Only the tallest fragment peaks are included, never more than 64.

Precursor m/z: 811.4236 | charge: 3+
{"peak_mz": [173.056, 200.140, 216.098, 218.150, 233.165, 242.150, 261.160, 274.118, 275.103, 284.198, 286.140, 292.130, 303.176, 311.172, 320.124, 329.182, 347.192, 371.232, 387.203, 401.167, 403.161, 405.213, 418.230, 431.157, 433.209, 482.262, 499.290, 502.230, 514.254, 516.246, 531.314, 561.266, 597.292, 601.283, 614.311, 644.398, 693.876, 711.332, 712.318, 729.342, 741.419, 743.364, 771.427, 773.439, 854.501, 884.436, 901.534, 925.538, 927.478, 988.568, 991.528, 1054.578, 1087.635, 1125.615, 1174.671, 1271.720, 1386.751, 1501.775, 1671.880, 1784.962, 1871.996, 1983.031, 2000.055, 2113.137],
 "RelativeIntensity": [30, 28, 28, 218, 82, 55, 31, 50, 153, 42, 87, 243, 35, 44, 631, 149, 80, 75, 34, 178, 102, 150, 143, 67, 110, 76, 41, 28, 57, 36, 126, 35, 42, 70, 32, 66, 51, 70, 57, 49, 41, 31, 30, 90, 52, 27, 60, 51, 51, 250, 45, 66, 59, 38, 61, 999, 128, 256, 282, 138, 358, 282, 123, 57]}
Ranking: {"NGFIQSLK(carb)DDPSVSKEILAEAK": "60%", "(carb)-NGFIQSLKDDPSVSKEILAEAK": "30%"}
The peaks do not settle the modification site.
From protein: Immunoglobulin G-binding protein A (spa, P38507)
Identified fragments, taking the likeliest candidate:
  200.140 y2-H2O
  216.098 int(QS)
  218.150 y2
  233.165 int(FI-CO)
  242.150 int(IQ)
  261.160 int(FI)
  329.182 y3-H2O
  347.192 y3
  371.232 int(KEI)
  418.230 y4
  499.290 int(PSVSK)
  531.314 y5
  644.398 y6
  693.876 y13 2+
  773.439 y7
  901.534 y8
  988.568 y9
  1087.635 y10
  1174.671 y11
  1271.720 y12
  1386.751 y13
  1501.775 y14
  1983.031 y18-H2O

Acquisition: The analysed material came from Saccharomyces cerevisiae. Sample conditions: material: cell lysate; extract: GFP-Trap immunoprecipitate. The proteins underwent trypsin digestion. Instrument of acquisition: Q Exactive HF. Peaks come from MaxQuant's processed lists, in which most multiply charged fragments are given as 1+.